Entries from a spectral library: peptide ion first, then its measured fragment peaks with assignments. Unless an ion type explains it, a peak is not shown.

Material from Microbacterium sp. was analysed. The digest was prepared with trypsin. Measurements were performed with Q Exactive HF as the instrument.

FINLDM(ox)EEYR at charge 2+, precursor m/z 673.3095
    120.081:999 (Imm-F)
    136.076:46 (Imm-Y)
    175.119:72 (y1)
    200.139:159 (internal-IN-CO)
    228.134:70 (internal-IN)
    233.166:631 (a2)
    261.159:174 (b2)
    338.179:65 (y2)
    375.203:151 (b3)
    679.303:72 (y5-CH4SO)
    743.302:73 (y5)
    794.330:158 (y6-CH4SO)
    858.330:169 (y6)
    971.411:47 (y7)
    1085.448:250 (y8)
How sure: confident, 99%

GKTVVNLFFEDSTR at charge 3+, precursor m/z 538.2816
    112.087:25 (Imm-R-NH3)
    120.081:999 (Imm-F)
    158.092:30 (y1-NH3)
    173.129:32 (internal-TV-CO)
    175.119:246 (y1)
    200.139:25 (internal-NL-CO)
    201.123:27 (internal-TV)
    228.134:21 (internal-NL)
    249.123:67 (internal-FE-CO)
    276.167:28 (y2)
    277.117:21 (internal-FE)
    363.198:123 (y3)
    478.225:109 (y4)
    582.323:21 (b6-NH3)
    599.355:26 (b6)
    607.269:157 (y5)
    754.335:264 (y6)
    883.398:193 (y7-H2O)
    901.404:61 (y7)
How sure: confident, 99%

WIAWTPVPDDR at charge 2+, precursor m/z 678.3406
    159.092:407 (Imm-W)
    175.119:275 (y1)
    230.131:18 (internal-AW-CO)
    258.122:65 (internal-AW)
    272.176:999 (a2)
    288.135:47 (internal-WT)
    290.146:341 (y2)
    300.171:382 (b2)
    359.171:49 (internal-AWT)
    371.208:225 (b3)
    472.255:19 (internal-IAWT)
    485.198:83 (y4-NH3)
    502.225:166 (y4)
    658.336:18 (b5)
    698.347:666 (y6)
    799.393:334 (y7)
    967.462:18 (y8-H2O)
    985.474:293 (y8)
    1056.511:660 (y9)
    1169.586:41 (y10)
How sure: confident, 99%